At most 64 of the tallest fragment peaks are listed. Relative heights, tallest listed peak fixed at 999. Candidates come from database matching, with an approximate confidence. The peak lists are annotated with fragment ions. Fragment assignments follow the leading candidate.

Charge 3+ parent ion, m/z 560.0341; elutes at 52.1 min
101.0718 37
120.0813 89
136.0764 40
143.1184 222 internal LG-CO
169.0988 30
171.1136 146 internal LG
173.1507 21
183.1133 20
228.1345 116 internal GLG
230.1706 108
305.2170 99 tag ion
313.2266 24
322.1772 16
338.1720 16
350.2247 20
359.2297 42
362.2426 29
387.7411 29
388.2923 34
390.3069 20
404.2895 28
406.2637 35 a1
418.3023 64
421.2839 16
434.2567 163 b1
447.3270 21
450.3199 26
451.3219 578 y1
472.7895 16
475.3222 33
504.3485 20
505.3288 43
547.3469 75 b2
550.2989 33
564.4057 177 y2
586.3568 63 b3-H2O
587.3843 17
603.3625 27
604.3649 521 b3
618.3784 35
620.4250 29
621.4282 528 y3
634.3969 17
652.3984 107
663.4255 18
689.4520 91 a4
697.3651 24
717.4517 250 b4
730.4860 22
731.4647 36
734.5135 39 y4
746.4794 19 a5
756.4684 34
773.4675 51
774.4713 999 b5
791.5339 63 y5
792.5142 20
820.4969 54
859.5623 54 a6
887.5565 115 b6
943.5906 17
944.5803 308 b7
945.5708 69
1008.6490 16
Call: (tmtpro)-ELGLGLGLGLK(tmtpro)
Reliability: 99%
Chemical formula: C65[13C]14H138N14[15N]4O20; Precursor mass error: +7.1 ppm; Share of listed intensity explained: 76%; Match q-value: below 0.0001; Protein match: RNA-binding protein 42 (Rbm42, Q91V81); Protein positions: 234-244; Species: Mus musculus; Measured neutral mass: 1677.080 Da; Residues the ladder does not order: none

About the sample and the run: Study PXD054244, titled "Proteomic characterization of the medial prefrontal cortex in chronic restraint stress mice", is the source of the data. The sample was taken from Mus musculus. Sample conditions: material: medial prefrontal cortex. Proteolysis: trypsin. Acquisition was done on Orbitrap Fusion Lumos.